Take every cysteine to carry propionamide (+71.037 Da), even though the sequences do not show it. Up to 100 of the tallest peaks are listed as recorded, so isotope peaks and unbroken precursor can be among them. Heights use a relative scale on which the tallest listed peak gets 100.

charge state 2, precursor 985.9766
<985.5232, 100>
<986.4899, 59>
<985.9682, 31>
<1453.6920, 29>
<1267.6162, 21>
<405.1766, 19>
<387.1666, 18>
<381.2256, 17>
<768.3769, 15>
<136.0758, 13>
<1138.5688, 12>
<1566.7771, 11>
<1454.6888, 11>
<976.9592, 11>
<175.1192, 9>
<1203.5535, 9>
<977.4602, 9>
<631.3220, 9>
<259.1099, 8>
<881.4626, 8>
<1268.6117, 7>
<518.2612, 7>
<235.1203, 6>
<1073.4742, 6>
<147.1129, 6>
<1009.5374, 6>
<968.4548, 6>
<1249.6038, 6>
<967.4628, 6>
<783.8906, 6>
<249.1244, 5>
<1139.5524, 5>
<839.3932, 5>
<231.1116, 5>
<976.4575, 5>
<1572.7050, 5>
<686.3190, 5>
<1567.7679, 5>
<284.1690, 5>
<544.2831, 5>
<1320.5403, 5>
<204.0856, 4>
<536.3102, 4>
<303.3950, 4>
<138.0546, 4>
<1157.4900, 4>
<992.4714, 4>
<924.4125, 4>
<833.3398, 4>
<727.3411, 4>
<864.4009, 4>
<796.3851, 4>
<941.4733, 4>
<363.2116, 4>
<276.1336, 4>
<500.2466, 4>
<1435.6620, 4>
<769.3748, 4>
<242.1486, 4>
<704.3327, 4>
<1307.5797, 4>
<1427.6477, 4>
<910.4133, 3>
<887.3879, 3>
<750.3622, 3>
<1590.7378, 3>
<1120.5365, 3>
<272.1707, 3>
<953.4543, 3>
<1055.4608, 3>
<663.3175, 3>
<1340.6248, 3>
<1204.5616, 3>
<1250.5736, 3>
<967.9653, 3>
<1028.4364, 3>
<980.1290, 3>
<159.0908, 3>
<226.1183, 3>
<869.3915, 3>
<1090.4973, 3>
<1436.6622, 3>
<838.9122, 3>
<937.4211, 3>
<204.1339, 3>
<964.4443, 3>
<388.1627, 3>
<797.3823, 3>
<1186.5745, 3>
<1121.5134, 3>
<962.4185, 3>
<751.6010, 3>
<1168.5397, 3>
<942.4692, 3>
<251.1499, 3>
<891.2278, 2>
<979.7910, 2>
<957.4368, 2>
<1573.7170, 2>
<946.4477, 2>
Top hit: EFQLWEEQLHSYPHK 99%
Modifications: none
Formula: C92H127N23O26
Mass error: +3.2 ppm
Matched intensity: 56%
Cleavages seen: 12 of 14
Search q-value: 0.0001
Protein: YLP motif-containing protein 1 (YLPM1, P49750)
Position in protein: 458-472
Order not fixed by the main ion series: E1-Q3
Peak assignments: 147.1129 [y1 +K], 284.1690 [y2 +H], 381.2256 [y3 +P], 544.2831 [y4 +Y], 631.3220 [y5 +S], 768.3769 [y6 +H], 881.4626 [y7 +L], 1009.5374 [y8 +Q], 1138.5688 [y9 +E], 1267.6162 [y10 +E], 1453.6920 [y11 +W], 727.3411 [y11++], 1566.7771 [y12 +L], 783.8906 [y12++], 405.1766 [b3 +EFQ], 518.2612 [b4 +L], 704.3327 [b5 +W], 962.4185 [b7 +EE], 1090.4973 [b8 +Q], 1203.5535 [b9 +L], 1340.6248 [b10 +H], 1427.6477 [b11 +S], 1590.7378 [b12 +Y], 363.2116 [y3-H2O], 750.3622 [y6-H2O], 1120.5365 [y9-H2O], 1249.6038 [y10-H2O], 1250.5736 [y10-NH3], 1435.6620 [y11-H2O], 838.9122 [y13-H2O++], 839.3932 [y13-NH3++], 259.1099 [b2-H2O], 387.1666 [b3-H2O], 500.2466 [b4-H2O], 686.3190 [b5-H2O], 1073.4742 [b8-NH3], 1572.7050 [b12-H2O], 249.1244 [a2], 976.9592 [p-H2O++], 985.9682 [p++], 235.1203 [int PH], 242.1486 [int QL], 251.1499 [int LH], 276.1336 [int FQ], 388.1627 [int HSY], 136.0758 [Imm-Y], 159.0908 [Imm-W], 769.3748 [y6 iso1], 977.4602 [p-H2O++ iso1], 1204.5616 [b9 iso1], 1268.6117 [y10 iso1], 1436.6622 [y11-H2O iso1], 1454.6888 [y11 iso1], 1567.7679 [y12 iso1], 1573.7170 [b12-H2O iso1]

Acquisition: The sample material stems from Homo sapiens. Experimental condition: material: anti-Flag immunoprecipitate from whole-cell lysate; extract: Flag affinity pull-down, SDS-PAGE gel bands. The protease used was trypsin. How were the spectra acquired? On Q Exactive HF, using HCD.